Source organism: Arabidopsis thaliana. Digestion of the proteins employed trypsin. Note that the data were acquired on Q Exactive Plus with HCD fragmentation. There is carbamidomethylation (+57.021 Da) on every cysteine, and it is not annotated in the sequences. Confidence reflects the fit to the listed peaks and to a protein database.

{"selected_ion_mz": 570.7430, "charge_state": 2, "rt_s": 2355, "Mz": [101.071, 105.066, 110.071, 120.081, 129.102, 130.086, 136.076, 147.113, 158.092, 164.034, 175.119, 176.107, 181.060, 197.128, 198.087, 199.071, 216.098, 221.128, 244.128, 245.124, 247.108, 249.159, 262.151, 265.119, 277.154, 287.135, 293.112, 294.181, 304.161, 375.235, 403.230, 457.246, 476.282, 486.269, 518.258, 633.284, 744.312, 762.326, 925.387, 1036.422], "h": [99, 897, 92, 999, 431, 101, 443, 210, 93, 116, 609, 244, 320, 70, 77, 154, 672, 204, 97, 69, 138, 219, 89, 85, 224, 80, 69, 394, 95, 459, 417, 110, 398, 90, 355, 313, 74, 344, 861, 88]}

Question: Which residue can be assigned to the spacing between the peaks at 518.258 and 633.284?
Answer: Taking the difference yields 115.026, in agreement with aspartate (D), residue mass 115.027.

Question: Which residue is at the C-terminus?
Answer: Arginine [R].

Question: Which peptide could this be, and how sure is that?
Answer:
1. SQYEDDVER (confidence 99%)

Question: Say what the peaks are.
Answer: 175.119: y1+ | 304.161: y2+ | 403.230: y3+ | 518.258: y4+ | 633.284: y5+ | 762.326: y6+ | 925.387: y7+ | 216.098: b2+ | 158.092: y1-NH3+ | 287.135: y2-NH3+ | 744.312: y6-H2O+ | 1036.422: y8-NH3+ | 198.087: b2-H2O+ | 199.071: b2-NH3+ | 265.119: internal YE-CO | 293.112: internal YE | 101.071: immonium Q | 136.076: immonium Y